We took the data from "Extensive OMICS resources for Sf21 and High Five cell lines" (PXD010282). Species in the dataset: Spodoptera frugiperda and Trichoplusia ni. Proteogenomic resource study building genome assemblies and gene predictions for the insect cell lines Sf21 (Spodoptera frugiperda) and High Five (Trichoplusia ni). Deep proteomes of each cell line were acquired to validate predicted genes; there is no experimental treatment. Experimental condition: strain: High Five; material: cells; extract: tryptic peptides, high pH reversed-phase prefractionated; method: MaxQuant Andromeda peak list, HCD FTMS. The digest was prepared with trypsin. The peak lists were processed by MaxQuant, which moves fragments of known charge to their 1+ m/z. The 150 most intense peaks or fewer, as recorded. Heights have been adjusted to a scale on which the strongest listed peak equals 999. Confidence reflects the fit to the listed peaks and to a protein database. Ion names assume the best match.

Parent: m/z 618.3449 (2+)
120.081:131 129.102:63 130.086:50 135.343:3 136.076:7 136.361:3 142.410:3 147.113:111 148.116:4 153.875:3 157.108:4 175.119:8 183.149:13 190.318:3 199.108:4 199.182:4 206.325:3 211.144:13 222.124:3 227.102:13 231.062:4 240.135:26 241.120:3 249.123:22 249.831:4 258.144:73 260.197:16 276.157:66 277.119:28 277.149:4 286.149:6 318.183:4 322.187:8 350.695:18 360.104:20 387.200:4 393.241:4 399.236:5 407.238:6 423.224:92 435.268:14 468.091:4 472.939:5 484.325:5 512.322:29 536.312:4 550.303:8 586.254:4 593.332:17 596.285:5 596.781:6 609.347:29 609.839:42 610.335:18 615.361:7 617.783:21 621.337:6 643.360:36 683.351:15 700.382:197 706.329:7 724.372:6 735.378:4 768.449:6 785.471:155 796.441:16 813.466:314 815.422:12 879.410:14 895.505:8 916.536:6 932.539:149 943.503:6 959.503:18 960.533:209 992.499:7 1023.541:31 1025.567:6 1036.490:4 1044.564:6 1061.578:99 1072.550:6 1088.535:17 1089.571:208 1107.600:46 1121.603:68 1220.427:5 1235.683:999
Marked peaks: 120.081 (Imm-F), 129.102 (y1-H2O), 130.086 (y1-NH3), 147.113 (y1), 148.116 (y1 isotope), 249.123 (internal-FE-CO), 258.144 (y2-H2O), 276.157 (y2), 277.119 (internal-FE), 286.149 (b2), 318.183 (internal-GIF), 322.187 (b5(2+)), 350.695 (b6(2+)), 399.236 (b3), 407.238 (b7(2+)), 423.224 (y3), 484.325 (a4), 512.322 (b4), 536.312 (y4), 593.332 (y5), 609.347 (precursor-H2O(2+)), 609.839 (precursor-NH3(2+)), 610.335 (precursor-NH3(2+) isotope), 615.361 (a5), 643.360 (b5), 683.351 (b6-NH3), 700.382 (b6), 724.372 (y6), 785.471 (a7), 796.441 (b7-NH3), 813.466 (b7), 932.539 (y8-H2O), 943.503 (b8-NH3), 960.533 (b8), 1061.578 (y9-H2O), 1072.550 (b9-NH3), 1089.571 (b9), 1235.683 (precursor)
Candidates, best first:
#1 RELLMGIFEK (99%)
Modified residues: none
Elemental formula: C56H94N14O15S
Monoisotopic mass: 1234.6744 Da
Matched intensity: 86%
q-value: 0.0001
Neutral mass: 1234.675 Da